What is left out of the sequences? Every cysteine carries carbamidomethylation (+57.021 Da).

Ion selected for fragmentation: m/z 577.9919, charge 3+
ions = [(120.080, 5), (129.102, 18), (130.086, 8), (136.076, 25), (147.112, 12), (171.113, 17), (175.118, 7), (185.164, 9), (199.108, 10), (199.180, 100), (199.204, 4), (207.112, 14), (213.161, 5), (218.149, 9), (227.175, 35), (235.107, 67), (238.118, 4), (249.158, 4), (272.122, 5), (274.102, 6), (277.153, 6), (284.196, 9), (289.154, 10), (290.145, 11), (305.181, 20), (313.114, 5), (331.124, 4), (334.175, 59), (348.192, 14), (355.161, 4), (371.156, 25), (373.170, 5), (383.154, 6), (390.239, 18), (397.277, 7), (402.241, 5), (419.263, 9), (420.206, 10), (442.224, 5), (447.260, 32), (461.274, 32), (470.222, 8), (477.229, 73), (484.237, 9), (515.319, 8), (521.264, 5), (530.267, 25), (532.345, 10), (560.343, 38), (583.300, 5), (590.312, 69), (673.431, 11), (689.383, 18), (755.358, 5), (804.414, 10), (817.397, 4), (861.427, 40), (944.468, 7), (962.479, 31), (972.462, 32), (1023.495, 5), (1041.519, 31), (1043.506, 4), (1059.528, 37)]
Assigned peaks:
147.112  y1
218.149  y2
305.181  y3
420.206  y4
477.229  y5
590.312  y6
689.383  y7
804.414  y8
861.427  y9
962.479  y10
1059.528  y11
530.267  y11++
227.175  b2
390.239  b3
461.274  b4
560.343  b5
673.431  b6
129.102  y1-H2O
130.086  y1-NH3
944.468  y10-H2O
1041.519  y11-H2O
521.264  y11-H2O++
199.180  a2
532.345  a5
171.113  AV internal
185.164  VL-CO internal
199.108  PT internal
207.112  YA-CO internal
213.161  VL internal
235.107  YA internal
249.158  IY-CO internal
272.122  GDV internal
274.102  TGD internal
277.153  IY internal
284.196  AVL internal
331.124  GDSA internal
334.175  YAV internal
348.192  IYA internal
371.156  PTGD internal
373.170  TGDV internal
447.260  IYAV internal
470.222  PTGDV internal
136.076  immonium Y
Candidates, best first:
1) LIYAVLPTGDVIGDSAK	99%
Molecular formula: C79H130N18O25; Monoisotopic mass: 1730.9455 Da; Mass error: +4.9 ppm; Bond coverage: 15 of 16; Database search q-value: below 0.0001; Protein's organism: Homo sapiens; Peptide ends: one end was not made by the enzyme

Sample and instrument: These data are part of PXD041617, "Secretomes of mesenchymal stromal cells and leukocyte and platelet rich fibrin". Species: Homo sapiens. The study compares the secreted proteome of human bone marrow mesenchymal stromal cells with that of leukocyte- and platelet-rich fibrin, an established growth-factor therapy, in the context of wound healing and regeneration. Conditioned media from three donors per group were analysed by label-free quantitative proteomics, with an additional pooled sample per group. Sample conditions: material: L-PRF conditioned medium; extract: conditioned medium, 3 kDa ultrafiltration. Enzymatic digestion was performed using trypsin. Setup: LTQ Orbitrap Elite, HCD.